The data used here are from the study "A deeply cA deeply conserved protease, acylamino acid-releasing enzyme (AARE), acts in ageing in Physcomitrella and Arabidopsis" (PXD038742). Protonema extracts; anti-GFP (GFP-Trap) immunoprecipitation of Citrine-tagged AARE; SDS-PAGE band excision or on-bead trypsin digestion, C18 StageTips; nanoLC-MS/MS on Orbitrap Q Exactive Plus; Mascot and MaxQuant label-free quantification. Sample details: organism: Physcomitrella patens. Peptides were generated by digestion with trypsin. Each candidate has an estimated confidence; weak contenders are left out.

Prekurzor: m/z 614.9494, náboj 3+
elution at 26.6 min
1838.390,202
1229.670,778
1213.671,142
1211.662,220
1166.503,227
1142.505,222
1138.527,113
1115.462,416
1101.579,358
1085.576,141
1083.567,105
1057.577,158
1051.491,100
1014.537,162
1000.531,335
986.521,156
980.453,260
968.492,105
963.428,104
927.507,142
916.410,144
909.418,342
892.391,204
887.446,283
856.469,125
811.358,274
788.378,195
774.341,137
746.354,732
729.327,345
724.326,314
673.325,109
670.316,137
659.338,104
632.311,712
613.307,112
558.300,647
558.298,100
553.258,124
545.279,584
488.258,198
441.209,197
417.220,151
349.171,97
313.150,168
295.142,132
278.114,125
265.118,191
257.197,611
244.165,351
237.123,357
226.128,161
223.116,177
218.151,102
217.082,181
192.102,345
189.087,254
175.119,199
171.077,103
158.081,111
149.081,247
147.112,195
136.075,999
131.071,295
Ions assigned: [(175.119, "y1"), (417.220, "y3"), (488.258, "y4"), (545.279, "y5"), (632.311, "y6"), (746.354, "y7"), (909.418, "y8"), (980.453, "y9"), (1051.491, "y10"), (1138.527, "y11"), (265.118, "b2"), (729.327, "y7-NH3"), (892.391, "y8-NH3"), (963.428, "y9-NH3"), (774.341, "b7-H2O"), (916.410, "b9-H2O"), (237.123, "a2"), (295.142, "internal PSQ-H2O"), (313.150, "internal PSQ"), (441.209, "internal PSQQ"), (136.075, "imm(Y)")]
Assignment: YTPSQQSAAYNSGANQR (confidence 0.99)
Elemental formula: C76H115N25O29; Calculated mass: 1841.8293 Da; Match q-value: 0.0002; Measured neutral mass: 1841.826 Da; Order taken from the database: Y1-T2, P3-Q6, N15-Q16